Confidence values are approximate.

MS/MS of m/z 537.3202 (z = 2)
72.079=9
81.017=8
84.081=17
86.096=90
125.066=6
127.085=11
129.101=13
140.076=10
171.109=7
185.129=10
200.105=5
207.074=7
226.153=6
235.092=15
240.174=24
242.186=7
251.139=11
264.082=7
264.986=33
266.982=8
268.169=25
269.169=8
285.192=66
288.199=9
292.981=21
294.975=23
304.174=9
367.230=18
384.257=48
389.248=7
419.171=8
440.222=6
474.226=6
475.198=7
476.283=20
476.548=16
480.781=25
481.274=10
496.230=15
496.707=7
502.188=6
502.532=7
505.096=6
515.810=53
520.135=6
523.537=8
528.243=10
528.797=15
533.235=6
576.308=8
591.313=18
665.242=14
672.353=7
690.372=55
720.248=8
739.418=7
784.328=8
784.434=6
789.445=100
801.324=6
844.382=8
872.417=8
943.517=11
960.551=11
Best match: IK(carb)VVDSTLR - 90%
Chemical formula: C46H84N14O15 | Calculated monoisotopic mass: 1072.6241 Da | Precursor mass error: +1.7 ppm | Share of listed intensity explained: 50% | Protein: Right-handed parallel beta-helix repeat-containing protein (HFX_6067, I3RAD4) | Organism: Haloferax mediterranei
Fragment annotation:
mz,ion
288.199,y2
389.248,y3
476.283,y4
591.313,y5
690.372,y6
789.445,y7
960.551,y8
480.781,y8^2
285.192,b2
384.257,b3
943.517,y8-NH3
268.169,b2-NH3
367.230,b3-NH3
528.797,p-NH3^2
72.079,immonium V
86.096,immonium L/I

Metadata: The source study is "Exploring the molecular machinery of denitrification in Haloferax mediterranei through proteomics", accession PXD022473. The analysed material came from Haloferax mediterranei ATCC 33500. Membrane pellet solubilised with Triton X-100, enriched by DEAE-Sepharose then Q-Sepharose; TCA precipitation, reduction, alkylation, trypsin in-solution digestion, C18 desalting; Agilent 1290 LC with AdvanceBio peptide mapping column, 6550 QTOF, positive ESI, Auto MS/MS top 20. The sample: strain: R-4 (ATCC 33500); material: membrane fraction (detergent micelles); genotype: wild type; treatment: anaerobic with 50 mM nitrate (denitrifying); time: 6 days anaerobic incubation; medium: 20% salt water with 0.5% yeast extract; extract: Triton X-100 solubilised membrane proteins; method: reversed-phase peptide LC, positive ESI QTOF, Auto MS/MS. For digestion, trypsin was used. Frag. method: CID.